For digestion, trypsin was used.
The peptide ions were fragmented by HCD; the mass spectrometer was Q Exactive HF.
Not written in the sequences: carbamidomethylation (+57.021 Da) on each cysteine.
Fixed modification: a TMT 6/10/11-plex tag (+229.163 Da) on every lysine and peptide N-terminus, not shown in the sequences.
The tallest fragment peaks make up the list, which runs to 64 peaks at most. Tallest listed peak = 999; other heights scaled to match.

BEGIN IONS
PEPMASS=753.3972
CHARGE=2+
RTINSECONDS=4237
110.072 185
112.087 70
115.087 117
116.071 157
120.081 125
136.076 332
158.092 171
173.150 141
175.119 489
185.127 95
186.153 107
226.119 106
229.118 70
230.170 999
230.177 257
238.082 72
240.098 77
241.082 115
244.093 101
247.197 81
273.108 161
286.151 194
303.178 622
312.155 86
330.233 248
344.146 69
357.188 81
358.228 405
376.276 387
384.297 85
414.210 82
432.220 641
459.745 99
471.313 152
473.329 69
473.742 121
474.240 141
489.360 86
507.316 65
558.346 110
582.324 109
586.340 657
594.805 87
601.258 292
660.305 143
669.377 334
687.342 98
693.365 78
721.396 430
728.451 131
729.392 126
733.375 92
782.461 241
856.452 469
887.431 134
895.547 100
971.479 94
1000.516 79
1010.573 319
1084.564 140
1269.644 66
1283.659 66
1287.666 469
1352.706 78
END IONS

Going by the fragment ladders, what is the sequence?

The precursor appears at m/z 753.3972 with charge 2+; its neutral mass is 1504.780 Da.

y series, reading in from the C-terminus, initial value water plus a proton (19.018):
y1 175.119: +156.101 = R
y2 303.178: +128.059 = Q
y3 432.220: +129.042 = E
Last y -> MH+ (whole peptide): 1073.57 = an unread stretch

Beginning at a proton (1.007), read the b ions from the N-terminus:
b1 358.228: +357.221 = Q with the terminal +229.16
b2 471.313: +113.085 = L/I
b3 586.340: +115.027 = D
b4 733.375: +147.035 = M(+15.99)

Joining the ladders at b 733.375 and y 432.220: 341.20 = an unread stretch

So far the sequence reads QLDM(ox)<gap 341.20>EQR, with masses in place of the unread parts. I and L are not distinguished.

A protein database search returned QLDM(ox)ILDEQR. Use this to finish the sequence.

The gap of 341.20 is ILD, calculated 341.195.
Its calculated mass is 1504.776 Da, and the precursor gives 1504.780.

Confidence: almost certain, 99%
Identified fragments:
m/z 230.170: tag ion
m/z 586.340: b3
m/z 432.220: y3
m/z 303.178: y2
m/z 175.119: y1
m/z 856.452: y7-CH4SO
m/z 721.396: p-CH4SO^2+
m/z 358.228: b1
m/z 669.377: b4-CH4SO
m/z 1010.573: b7-CH4SO
m/z 330.233: a1
m/z 782.461: b5-CH4SO
m/z 286.151: y2-NH3
m/z 158.092: y1-NH3
m/z 471.313: b2
m/z 1084.564: y9-CH4SO
m/z 558.346: a3
m/z 895.547: b6-CH4SO
m/z 971.479: y8-CH4SO
m/z 733.375: b4
m/z 414.210: y3-H2O
m/z 112.087: immonium R-NH3